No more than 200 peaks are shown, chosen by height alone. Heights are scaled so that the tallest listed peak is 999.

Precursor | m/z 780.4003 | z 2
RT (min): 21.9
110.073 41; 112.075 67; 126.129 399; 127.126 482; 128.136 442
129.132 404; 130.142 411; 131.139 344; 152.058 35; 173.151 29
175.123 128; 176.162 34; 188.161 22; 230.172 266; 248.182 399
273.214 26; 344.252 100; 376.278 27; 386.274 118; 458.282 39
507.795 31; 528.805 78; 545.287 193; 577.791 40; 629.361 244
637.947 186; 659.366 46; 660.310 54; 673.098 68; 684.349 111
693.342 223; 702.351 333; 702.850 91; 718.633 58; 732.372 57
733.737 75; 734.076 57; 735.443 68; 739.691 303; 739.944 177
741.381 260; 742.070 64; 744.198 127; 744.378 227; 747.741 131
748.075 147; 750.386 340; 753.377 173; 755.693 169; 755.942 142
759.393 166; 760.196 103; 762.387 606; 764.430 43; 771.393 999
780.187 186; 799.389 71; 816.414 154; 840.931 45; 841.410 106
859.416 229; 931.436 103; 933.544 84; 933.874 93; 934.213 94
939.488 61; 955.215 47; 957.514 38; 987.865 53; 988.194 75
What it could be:
* (+229.16)-RGADDDRPSWR (99%)
Mods: a TMT 6/10/11-plex tag on the N-terminus; Theoretical neutral mass: 1558.7803 Da; Bonds covered: 6 of 10; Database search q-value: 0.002; Protein: Eukaryotic translation initiation factor 3 subunit A (EIF3A, Q14152); Location: 980-990
Ions assigned: 545.287 = y4, 816.414 = y6, 931.436 = y7, 386.274 = b1, 629.361 = b4, 744.378 = b5, 859.416 = b6, 693.342 = b10++, 799.389 = y6-NH3, 841.410 = b6-H2O, 771.393 = parent-H2O++, 230.172 = cleaved tag, 126.129 = tag reporter, 127.126 = tag reporter, 128.136 = tag reporter, 129.132 = tag reporter, 130.142 = tag reporter, 131.139 = tag reporter

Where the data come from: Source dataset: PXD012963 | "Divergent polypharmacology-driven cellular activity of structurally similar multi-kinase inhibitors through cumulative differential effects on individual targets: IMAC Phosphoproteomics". Material from Homo sapiens was analysed. Experimental condition: strain: NCI-H1155; material: cells; health: lung cancer cell line; dose: 1 µM; time: 3 h; extract: IMAC phosphopeptide enrichment; tmt channels: DMSO vehicle, foretinib, cabozantinib (duplicates each). The protein sample was treated with trypsin for digestion. Source instrument: Q Exactive.